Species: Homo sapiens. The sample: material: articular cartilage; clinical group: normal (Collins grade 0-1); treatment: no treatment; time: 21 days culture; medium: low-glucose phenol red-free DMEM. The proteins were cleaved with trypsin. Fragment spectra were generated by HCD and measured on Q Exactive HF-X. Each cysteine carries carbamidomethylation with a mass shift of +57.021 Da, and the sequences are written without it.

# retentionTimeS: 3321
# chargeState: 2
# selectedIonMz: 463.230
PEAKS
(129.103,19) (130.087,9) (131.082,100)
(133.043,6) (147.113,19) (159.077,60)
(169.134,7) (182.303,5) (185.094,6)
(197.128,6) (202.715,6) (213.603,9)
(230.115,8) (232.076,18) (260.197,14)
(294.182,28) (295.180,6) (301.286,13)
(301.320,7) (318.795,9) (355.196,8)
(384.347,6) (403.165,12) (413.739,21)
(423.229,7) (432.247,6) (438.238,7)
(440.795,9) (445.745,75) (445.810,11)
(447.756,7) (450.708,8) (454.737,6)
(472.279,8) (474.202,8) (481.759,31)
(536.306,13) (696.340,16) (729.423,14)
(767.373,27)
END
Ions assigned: 147.113 (y1 +K) | 294.182 (y2 +F) | 423.229 (y3 +E) | 536.306 (y4 +L) | 696.340 (y5 +C) | 767.373 (y6 +A) | 159.077 (b2 +SA) | 230.115 (b3 +A) | 129.103 (y1-H2O) | 130.087 (y1-NH3) | 131.082 (a2) | 232.076 (internal AC) | 403.165 (internal CLE) | 474.202 (internal ACLE) | 133.043 (C(cam) immonium)
Leading candidate: SAACLEFK
Estimated confidence: very high
Formula: C40H64N10O13S | Calculated mass: 924.4375 Da | Intensity explained: 53% | From protein: Cartilage intermediate layer protein 1 (CILP, O75339) | Protein positions: 1002-1009 | Protein's organism: Homo sapiens | Peptide ends: one end was not made by the enzyme | Residues whose order the peaks leave open: S1-A2